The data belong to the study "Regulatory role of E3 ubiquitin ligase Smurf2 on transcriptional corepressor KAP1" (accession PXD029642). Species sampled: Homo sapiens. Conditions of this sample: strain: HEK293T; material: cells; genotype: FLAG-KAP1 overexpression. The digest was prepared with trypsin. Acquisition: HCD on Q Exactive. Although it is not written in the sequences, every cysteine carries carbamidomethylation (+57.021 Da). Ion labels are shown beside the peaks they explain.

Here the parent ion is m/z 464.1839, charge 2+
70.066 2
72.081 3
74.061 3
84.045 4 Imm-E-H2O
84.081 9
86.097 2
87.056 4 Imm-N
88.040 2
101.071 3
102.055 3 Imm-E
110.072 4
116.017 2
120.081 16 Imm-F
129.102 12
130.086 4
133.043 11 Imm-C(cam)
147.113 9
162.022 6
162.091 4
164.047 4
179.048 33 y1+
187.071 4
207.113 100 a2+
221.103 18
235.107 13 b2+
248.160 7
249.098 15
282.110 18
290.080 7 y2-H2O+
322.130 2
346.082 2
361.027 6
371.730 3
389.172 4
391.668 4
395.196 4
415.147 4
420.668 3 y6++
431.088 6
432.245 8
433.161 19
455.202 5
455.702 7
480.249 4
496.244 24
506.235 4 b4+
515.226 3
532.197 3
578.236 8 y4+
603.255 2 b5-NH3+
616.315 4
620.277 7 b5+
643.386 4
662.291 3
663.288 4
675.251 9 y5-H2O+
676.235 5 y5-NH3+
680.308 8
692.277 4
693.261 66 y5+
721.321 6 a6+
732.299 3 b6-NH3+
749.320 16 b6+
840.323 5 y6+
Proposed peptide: SFN(deam)RNEC (high)
Chemical formula: C36H54N12O15S | Error: -2.1 ppm | Backbone bonds with an ion: 6 of 6 | Precursor neutral mass: 926.353 Da | Stretches of unproven order: none